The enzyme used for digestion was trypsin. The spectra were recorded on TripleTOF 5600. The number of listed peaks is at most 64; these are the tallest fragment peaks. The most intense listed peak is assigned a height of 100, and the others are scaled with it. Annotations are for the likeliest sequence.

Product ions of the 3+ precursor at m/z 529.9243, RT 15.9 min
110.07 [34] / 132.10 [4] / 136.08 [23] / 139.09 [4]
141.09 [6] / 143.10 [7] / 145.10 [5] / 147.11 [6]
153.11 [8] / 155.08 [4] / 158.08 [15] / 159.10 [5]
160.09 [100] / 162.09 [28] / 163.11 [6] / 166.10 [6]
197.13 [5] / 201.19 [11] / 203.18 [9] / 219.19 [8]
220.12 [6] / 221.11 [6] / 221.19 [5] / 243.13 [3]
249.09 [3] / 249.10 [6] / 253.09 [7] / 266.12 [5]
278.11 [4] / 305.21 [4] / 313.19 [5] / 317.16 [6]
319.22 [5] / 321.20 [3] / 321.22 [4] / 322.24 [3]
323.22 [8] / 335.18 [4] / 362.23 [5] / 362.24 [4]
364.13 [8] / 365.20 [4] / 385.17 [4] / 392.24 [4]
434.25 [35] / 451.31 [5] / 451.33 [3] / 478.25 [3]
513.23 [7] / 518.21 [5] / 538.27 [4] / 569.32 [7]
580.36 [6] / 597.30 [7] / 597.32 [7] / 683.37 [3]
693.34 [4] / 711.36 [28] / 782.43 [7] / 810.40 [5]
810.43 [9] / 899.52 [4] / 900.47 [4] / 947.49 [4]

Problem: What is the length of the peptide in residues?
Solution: Residues: 10.

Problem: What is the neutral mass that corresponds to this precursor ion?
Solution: M = (m/z − 1.00728) × 3 = 1586.751 Da.

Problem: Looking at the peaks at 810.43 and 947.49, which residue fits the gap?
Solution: Here the gap is 137.06, a match for histidine (H) with its residue mass of 137.06.

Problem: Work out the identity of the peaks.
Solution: 132.10 (y(1)+ +L) | 513.23 (y(4)+ +HDE) | 434.25 (b(1)+ +[iTRAQ8plex]-E) | 597.32 (b(2)+ +Y) | 711.36 (b(3)+ +N) | 810.43 (b(4)+ +V) | 947.49 (b(5)+ +H) | 538.27 (b(6)++ +Q) | 243.13 (y(2)-H2O+) | 693.34 (b(3)-H2O+) | 569.32 (a(2)+) | 683.37 (a(3)+) | 782.43 (a(4)+) | 110.07 (imm(H)) | 136.08 (imm(Y))

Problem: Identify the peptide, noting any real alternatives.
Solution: [iTRAQ8plex]-EYNVHQHDEL
Conf.: 0.99